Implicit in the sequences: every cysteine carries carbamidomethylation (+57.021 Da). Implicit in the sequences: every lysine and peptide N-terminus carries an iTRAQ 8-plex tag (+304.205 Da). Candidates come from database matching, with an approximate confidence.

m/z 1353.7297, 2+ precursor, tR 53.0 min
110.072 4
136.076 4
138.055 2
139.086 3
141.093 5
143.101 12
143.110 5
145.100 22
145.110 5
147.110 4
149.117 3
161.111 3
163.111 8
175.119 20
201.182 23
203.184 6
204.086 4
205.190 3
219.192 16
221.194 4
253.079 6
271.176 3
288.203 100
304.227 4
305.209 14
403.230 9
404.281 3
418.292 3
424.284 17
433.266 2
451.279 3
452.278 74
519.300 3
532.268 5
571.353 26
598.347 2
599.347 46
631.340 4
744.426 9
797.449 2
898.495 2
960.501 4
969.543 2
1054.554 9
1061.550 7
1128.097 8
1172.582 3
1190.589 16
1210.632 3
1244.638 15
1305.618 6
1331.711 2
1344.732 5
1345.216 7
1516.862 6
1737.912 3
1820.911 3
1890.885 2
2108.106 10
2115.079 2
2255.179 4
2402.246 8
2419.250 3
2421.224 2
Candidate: FFPTTAKDETSELVEDLR 99%
Precursor error: +2.8 ppm | Intensity explained: 67% | Cleavages seen: 15 of 17 | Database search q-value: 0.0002 | From protein: Peptidase M13 N-terminal domain-containing protein (C7M84_011757, A0A423T0G7) | Position in protein: 690-707 | Species: Penaeus vannamei | Observed mass: 2705.445 Da
Annotated peaks: 175.12 [y1], 271.18 [y2-NH3], 288.20 [y2], 403.23 [y3], 424.28 [a1], 452.28 [b1], 532.27 [y4], 571.35 [a2], 599.35 [b2], 631.34 [y5], 744.43 [y6], 797.45 [b4], 898.50 [b5], 960.50 [y8], 969.54 [b6], 1054.55 [y16(2+)], 1061.55 [y9], 1128.10 [y17(2+)], 1172.58 [y10-H2O], 1190.59 [y10], 1305.62 [y11], 1344.73 [p-H2O(2+)], 1345.22 [p-NH3(2+)], 1516.86 [b8], 1737.91 [y12], 2108.11 [y16], 2255.18 [y17], 2402.25 [b16-NH3], 2419.25 [b16]

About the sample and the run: Biological source: Penaeus vannamei. The protease here was trypsin. Spectra were acquired on Q Exactive HF.